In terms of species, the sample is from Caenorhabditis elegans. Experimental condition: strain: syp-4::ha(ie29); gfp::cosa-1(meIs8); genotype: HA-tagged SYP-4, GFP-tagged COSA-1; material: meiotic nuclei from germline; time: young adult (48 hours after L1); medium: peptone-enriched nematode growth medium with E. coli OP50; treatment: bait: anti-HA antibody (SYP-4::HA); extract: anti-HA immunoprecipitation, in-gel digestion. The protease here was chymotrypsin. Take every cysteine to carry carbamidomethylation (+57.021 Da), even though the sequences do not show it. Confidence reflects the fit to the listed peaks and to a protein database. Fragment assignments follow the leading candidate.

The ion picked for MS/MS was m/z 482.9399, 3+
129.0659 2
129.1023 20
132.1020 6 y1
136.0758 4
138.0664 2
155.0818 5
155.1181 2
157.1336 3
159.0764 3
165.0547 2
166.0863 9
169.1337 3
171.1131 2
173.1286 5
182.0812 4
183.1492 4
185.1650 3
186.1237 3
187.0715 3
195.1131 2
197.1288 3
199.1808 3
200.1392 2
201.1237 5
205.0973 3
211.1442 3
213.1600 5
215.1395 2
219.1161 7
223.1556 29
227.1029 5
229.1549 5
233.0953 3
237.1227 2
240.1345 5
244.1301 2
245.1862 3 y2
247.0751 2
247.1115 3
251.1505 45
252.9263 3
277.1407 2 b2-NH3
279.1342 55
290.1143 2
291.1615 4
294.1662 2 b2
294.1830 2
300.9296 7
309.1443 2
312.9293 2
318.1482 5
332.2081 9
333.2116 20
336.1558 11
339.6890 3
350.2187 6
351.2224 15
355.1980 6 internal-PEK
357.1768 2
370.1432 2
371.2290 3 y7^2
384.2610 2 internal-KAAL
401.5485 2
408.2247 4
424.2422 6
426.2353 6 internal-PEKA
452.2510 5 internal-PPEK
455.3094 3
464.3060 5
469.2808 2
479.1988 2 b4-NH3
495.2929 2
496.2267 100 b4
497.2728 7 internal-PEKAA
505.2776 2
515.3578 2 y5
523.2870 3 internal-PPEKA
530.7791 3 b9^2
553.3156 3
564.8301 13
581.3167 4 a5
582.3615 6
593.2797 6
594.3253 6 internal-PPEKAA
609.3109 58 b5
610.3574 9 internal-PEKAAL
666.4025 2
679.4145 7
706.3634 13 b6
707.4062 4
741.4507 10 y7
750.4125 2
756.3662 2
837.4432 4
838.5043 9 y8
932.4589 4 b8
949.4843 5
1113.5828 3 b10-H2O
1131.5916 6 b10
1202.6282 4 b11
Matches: {"HRSDLPPEKAALL": 0.99}
Formula: C64H107N19O19; Calculated monoisotopic mass: 1445.7991 Da; Mass error: -0.8 ppm; Explained intensity: 39%; Cleavages seen: 9 of 12; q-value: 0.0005